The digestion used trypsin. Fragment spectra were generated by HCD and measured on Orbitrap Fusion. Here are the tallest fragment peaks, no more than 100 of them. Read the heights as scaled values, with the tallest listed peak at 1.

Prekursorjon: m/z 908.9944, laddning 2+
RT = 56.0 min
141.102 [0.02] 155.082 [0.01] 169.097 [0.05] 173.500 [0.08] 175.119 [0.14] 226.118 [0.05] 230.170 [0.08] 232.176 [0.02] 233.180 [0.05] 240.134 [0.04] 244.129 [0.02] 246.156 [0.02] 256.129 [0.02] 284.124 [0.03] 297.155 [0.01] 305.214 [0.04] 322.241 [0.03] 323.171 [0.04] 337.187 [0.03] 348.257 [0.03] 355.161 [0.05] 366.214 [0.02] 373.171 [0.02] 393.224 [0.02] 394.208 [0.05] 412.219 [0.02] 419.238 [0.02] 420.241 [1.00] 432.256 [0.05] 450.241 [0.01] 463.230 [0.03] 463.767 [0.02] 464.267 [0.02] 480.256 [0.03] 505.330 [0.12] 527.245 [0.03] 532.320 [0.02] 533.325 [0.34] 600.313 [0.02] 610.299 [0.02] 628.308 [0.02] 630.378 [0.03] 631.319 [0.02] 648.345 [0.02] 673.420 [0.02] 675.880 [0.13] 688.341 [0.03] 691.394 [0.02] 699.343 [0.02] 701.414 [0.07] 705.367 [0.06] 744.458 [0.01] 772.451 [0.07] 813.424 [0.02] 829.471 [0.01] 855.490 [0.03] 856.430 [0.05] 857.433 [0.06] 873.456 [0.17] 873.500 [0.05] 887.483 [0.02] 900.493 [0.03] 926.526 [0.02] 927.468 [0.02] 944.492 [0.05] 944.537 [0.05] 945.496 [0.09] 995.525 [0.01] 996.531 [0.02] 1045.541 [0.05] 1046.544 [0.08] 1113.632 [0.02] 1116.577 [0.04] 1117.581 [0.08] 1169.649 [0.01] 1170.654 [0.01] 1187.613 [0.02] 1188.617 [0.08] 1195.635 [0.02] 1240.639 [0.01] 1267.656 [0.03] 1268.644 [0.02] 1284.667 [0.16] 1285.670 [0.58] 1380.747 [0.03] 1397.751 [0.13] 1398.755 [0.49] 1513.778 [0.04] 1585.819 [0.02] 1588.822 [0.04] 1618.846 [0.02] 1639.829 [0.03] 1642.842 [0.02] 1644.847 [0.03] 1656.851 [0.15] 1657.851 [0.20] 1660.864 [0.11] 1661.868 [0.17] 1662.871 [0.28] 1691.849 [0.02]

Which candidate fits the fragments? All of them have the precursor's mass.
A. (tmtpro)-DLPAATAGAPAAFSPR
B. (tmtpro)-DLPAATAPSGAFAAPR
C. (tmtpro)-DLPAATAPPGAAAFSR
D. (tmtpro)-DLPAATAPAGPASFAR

The answer is D. In terms of matched b and y ions, the counts are 17 for A, 15 for B, 16 for C and 21 for D.

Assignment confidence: 0.99
Peaks accounted for: y1 175.119, y2 246.156, y3 393.224, y4 480.256, y6 648.345, y7 705.367, y9 873.456, y10 944.492, y11 1045.541, y12 1116.577, y13 1187.613, y14 1284.667, y15 1397.751, b1 420.241, b2 533.325, b3 630.378, b4 701.414, b5 772.451, b6 873.500, b7 944.537, b10 1169.649, y4-NH3 463.230, y6-NH3 631.319, y7-NH3 688.341, y9-NH3 856.430, y10-NH3 927.468, b6-H2O 855.490, b7-H2O 926.526, a2 505.330, a4 673.420, a5 744.458, internal PA-CO 141.102, internal GP 155.082, internal PA 169.097, internal PAG 226.118, internal PAA 240.134, internal AAT 244.129, internal PAS 256.129, internal APAG 297.155, internal PAGP 323.171, internal PAGPA 394.208, internal PAATA 412.219, intact tag 305.214, y9-NH3 iso1 857.433, b10 iso1 1170.654